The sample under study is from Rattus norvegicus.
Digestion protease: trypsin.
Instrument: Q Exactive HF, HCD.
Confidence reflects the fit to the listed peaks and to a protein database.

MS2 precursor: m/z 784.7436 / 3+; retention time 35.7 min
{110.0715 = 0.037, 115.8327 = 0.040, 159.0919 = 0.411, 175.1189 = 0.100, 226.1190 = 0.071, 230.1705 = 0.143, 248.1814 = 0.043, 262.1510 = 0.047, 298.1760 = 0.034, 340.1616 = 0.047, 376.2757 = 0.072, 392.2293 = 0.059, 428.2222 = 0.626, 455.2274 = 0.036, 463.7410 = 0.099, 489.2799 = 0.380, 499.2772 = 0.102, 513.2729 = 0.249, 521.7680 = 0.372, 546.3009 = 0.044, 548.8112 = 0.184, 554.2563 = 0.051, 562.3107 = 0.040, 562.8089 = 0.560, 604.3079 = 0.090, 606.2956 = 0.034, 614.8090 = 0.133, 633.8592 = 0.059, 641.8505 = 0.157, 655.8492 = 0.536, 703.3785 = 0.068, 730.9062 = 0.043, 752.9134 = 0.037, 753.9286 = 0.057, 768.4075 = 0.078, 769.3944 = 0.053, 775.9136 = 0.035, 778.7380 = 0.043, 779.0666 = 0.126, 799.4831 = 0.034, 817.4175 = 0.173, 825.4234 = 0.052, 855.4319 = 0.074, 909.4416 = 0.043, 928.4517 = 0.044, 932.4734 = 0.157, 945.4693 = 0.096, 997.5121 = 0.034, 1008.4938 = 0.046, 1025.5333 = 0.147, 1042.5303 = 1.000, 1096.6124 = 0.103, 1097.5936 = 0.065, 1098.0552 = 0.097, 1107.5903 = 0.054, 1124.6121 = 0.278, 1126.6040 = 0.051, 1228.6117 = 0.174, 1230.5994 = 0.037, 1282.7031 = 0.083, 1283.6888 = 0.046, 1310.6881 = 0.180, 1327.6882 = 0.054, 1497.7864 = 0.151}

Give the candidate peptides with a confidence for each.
{"[TMT6plex]-C[Carbamidomethyl]RPPDAVVWPQNVDQVSR": "99%"}

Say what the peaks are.
m/z 159.09: imm. W
m/z 175.12: y1
m/z 226.12: PQ internal
m/z 230.17: whole tag
m/z 262.15: y2
m/z 340.16: PQN internal
m/z 428.22: b5 2+
m/z 455.23: b6-NH3 2+
m/z 463.74: b6 2+
m/z 489.28: y4
m/z 513.27: b7 2+
m/z 521.77: y9 2+
m/z 546.30: b2
m/z 554.26: PQNVD internal
m/z 562.81: b8 2+
m/z 604.31: y5
m/z 606.30: y10-NH3 2+
m/z 614.81: y10 2+
m/z 655.85: b9 2+
m/z 703.38: y6
m/z 768.41: b11 2+
m/z 778.74: precursor-H2O 3+
m/z 779.07: precursor-NH3 3+
m/z 817.42: y7
m/z 825.42: b12 2+
m/z 855.43: b5
m/z 909.44: b6-NH3
m/z 928.45: y8-NH3
m/z 932.47: b14 2+
m/z 945.47: y8
m/z 1025.53: b7
m/z 1042.53: y9
m/z 1096.61: a8
m/z 1107.59: b8-NH3
m/z 1124.61: b8
m/z 1228.61: y10
m/z 1282.70: a9
m/z 1310.69: b9
m/z 1327.69: y11
m/z 1497.79: y13